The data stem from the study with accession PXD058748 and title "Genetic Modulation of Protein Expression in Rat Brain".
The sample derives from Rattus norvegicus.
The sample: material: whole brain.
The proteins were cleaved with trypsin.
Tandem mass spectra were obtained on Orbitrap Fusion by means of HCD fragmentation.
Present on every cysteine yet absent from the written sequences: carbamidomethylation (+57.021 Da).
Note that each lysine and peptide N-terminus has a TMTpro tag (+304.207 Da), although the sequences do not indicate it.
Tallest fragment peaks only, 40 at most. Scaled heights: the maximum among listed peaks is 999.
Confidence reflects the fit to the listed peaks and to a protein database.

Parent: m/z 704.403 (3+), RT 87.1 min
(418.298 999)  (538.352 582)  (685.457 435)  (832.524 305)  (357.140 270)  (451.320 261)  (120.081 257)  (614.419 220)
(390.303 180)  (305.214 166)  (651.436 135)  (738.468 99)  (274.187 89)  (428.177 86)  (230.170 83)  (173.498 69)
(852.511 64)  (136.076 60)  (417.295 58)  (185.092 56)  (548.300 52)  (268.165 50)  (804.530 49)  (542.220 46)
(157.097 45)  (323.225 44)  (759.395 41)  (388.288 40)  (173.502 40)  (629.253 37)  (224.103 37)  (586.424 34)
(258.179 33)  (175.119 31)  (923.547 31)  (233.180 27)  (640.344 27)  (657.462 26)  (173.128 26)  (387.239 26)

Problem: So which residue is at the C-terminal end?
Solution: That is lysine (K).

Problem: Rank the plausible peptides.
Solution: IPVAFPSGDANSLSK (0.99)

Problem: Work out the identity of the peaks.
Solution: 451.320 -> y1 | 538.352 -> y2 | 651.436 -> y3 | 738.468 -> y4 | 852.511 -> y5 | 923.547 -> y6 | 548.300 -> y8++ | 640.344 -> y10++ | 418.298 -> b1 | 614.419 -> b3 | 685.457 -> b4 | 832.524 -> b5 | 390.303 -> a1 | 586.424 -> a3 | 657.462 -> a4 | 804.530 -> a5 | 157.097 -> internal-PS-CO | 185.092 -> internal-PS | 268.165 -> internal-PVA | 357.140 -> internal-PSGD | 428.177 -> internal-PSGDA | 542.220 -> internal-PSGDAN | 120.081 -> imm F | 305.214 -> tag ion

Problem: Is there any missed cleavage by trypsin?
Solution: No missed cleavages.

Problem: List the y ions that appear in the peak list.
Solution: y1, y2, y3, y4, y5, y6, y8 and y10.

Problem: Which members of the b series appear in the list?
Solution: b1, b3, b4 and b5.

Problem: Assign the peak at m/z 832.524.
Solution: m/z 832.524 is due to b5, that is, the first 5 residues (IPVAF), charge 1+.